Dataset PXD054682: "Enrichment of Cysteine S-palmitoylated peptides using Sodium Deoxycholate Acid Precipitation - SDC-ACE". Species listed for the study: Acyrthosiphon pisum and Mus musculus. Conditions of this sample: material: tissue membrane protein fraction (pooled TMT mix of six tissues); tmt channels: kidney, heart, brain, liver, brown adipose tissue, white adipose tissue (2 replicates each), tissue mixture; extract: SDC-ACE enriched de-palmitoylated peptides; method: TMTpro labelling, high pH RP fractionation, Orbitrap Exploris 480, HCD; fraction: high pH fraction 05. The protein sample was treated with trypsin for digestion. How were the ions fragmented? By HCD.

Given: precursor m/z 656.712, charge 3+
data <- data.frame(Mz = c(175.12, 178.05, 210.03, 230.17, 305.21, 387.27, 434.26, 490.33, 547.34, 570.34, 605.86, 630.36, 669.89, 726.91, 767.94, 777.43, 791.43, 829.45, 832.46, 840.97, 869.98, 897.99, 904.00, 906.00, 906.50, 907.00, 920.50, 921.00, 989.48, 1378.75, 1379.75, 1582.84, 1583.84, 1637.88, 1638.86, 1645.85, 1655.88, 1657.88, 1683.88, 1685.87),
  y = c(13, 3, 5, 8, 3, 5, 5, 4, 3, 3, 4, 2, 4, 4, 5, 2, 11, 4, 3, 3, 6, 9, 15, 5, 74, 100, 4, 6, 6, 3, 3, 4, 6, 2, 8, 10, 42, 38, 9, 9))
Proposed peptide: [TMTpro]-ELK[TMTpro]C[Carbamidomethyl]AQNEVLR (confidence 99%)
Calculated monoisotopic mass: 1967.1119 Da
Cleavages seen: 10 of 10
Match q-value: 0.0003
Protein match: Coiled-coil domain-containing protein 136 (Ccdc136, Q3TVA9)
Position in protein: 342-352
Protein's organism: Mus musculus
Precursor neutral mass: 1967.114 Da
Peak identities: 175.12 [y1], 387.27 [y3], 630.36 [y5], 829.45 [y7], 989.48 [y8], 767.94 [y10++], 434.26 [b1], 547.34 [b2], 490.33 [b3++], 570.34 [b4++], 605.86 [b5++], 669.89 [b6++], 726.91 [b7++], 791.43 [b8++], 840.97 [b9++], 832.46 [b9-NH3++], 305.21 [intact tag]